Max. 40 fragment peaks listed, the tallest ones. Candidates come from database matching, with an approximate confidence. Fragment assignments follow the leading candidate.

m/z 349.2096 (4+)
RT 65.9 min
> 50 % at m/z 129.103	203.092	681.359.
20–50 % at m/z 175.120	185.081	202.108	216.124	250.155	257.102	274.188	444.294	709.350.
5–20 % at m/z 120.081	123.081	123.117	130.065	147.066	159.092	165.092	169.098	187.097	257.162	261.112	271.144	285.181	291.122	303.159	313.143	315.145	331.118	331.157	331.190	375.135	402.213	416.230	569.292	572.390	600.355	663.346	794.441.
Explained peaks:
  175.120 y1 +R
  274.188 y2 +V
  444.294 y4 +GL
  572.390 y5 +K
  709.350 b5
  257.162 y2-NH3
  681.359 a5
  159.092 W immonium
Proposed peptide: HTRQWLKGLVR (99%)
PTMs: none
Molecular formula: C63H104N22O14
Mass error: -0.7 ppm
Backbone bonds with an ion: 5 of 10
Organism: Homo sapiens
Order not fixed by the main ion series: H1-W5, G8-L9

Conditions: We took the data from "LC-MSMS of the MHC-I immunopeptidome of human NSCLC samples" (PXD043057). The sample was sourced from Homo sapiens. Sample details: material: lung tumor tissue; clinical group: non-small cell lung carcinoma; extract: MHC class I immunoprecipitation (W6/32), eluted peptides. The analysis was done without digesting the sample with a protease. Acquisition was done on orbitrap.